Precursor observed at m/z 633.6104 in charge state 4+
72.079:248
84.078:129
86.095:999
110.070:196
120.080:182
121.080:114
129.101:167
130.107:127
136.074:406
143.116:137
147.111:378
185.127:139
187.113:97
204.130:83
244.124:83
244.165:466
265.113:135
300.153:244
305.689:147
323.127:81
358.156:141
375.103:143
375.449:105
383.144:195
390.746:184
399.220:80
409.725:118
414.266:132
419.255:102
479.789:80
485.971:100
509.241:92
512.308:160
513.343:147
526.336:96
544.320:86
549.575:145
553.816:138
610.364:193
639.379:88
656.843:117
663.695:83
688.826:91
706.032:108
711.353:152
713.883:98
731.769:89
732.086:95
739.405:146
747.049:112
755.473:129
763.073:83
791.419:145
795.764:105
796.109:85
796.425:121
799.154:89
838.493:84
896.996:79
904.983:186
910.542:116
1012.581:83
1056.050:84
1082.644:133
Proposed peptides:
1. (+27.99)-YFGLDKPGLHVGIVGLGGLGHVAVK	0.35
Ion assignments:
72.079:248 Imm-V
84.078:129 ?
86.095:999 Imm-L/I
110.070:196 Imm-H
120.080:182 Imm-F
121.080:114 ?
129.101:167 y1-H2O
130.107:127 ?
136.074:406 Imm-Y
143.116:137 ?
147.111:378 y1
185.127:139 ?
187.113:97 ?
204.130:83 y6^3
244.124:83 ?
244.165:466 ?
265.113:135 ?
300.153:244 ?
305.689:147 y6^2
323.127:81 ?
358.156:141 ?
375.103:143 ?
375.449:105 ?
383.144:195 ?
390.746:184 y8^2
399.220:80 ?
409.725:118 ?
414.266:132 ?
419.255:102 y9^2
479.789:80 ?
485.971:100 ?
509.241:92 b4
512.308:160 ?
513.343:147 ?
526.336:96 ?
544.320:86 ?
549.575:145 ?
553.816:138 ?
610.364:193 y6
639.379:88 ?
656.843:117 b12^2
663.695:83 ?
688.826:91 ?
706.032:108 ?
711.353:152 ?
713.883:98 ?
731.769:89 y23^3
732.086:95 ?
739.405:146 ?
747.049:112 ?
755.473:129 ?
763.073:83 ?
791.419:145 b15^2
795.764:105 b24^3
796.109:85 ?
796.425:121 ?
799.154:89 ?
838.493:84 ?
896.996:79 ?
904.983:186 b18^2
910.542:116 ?
1012.581:83 ?
1056.050:84 ?
1082.644:133 ?

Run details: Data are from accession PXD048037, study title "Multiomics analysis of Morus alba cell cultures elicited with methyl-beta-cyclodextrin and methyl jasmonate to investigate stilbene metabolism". The biological source of the sample is Morus alba. Sample details: material: suspension culture cells; extract: total protein, phenol extraction, tryptic digest; treatment: control (unelicited); time: 72 h. Proteins were cut into peptides with trypsin. Precursors were fragmented using CID; instrument: 6550 iFunnel Q-TOF LC/MS.